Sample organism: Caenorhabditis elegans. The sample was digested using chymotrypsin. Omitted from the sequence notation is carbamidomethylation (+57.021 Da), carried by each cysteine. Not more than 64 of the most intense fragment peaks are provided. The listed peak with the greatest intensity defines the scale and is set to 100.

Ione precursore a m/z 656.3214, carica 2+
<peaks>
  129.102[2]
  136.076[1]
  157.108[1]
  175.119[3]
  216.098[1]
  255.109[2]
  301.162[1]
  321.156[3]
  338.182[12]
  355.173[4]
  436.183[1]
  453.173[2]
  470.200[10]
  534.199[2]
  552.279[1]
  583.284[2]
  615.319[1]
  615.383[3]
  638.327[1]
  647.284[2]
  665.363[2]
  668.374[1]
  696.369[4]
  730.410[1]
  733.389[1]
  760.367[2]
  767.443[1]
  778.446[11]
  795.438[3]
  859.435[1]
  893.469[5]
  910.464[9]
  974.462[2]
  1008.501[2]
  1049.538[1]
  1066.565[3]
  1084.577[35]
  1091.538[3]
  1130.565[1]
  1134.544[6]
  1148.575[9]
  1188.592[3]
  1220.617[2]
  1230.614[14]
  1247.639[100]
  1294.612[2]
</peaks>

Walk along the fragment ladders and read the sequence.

A neutral mass of 1310.628 Da follows from the precursor at m/z 656.3214 with charge 2+.

The y series goes from the C-terminus, and its starting value is water plus a proton (19.018):
y2 338.182: +319.164 = a mass that would fit R + Y
y4 552.279: +214.097 = a mass that would fit D + V
y5 665.363: +113.084 = L/I
y6 778.446: +113.083 = L/I
y7 893.469: +115.023 = D
y8 1008.501: +115.032 = D
MH+ - last y ion: 303.13 = a mass that would fit M(+15.99) + R

b series read N-terminus first; origin at a proton (1.007):
b? 534.199: +533.192 = an unresolved gap
b? 647.284: +113.085 = L/I
b? 760.367: +113.083 = L/I
b? 859.435: +99.068 = V
b? 974.462: +115.027 = D
b? 1130.565: +156.103 = R
MH+ minus water minus the last b ion: 163.06 = Y

These singly charged ions give only part of the sequence: {303.13}DDLLVDRY. Leu and Ile weigh the same, so both are written L.

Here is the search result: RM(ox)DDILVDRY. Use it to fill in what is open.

303.13 Da is RM(ox), whose residues add up to 303.137.
Total: 1310.629 Da calculated, 1310.628 Da from the precursor.

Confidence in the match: 99%
Assigned peaks: 136.076 = Imm-Y, 321.156 = y2-NH3, 338.182 = y2, 355.173 = b3-CH4SO, 436.183 = y3-NH3, 470.200 = b4-CH4SO, 534.199 = b4, 552.279 = y4, 583.284 = b5-CH4SO, 647.284 = b5, 665.363 = y5, 696.369 = b6-CH4SO, 760.367 = b6, 778.446 = y6, 795.438 = b7-CH4SO, 859.435 = b7, 893.469 = y7, 910.464 = b8-CH4SO, 974.462 = b8, 1008.501 = y8, 1066.565 = b9-CH4SO, 1091.538 = y9-CH4SO, 1130.565 = b9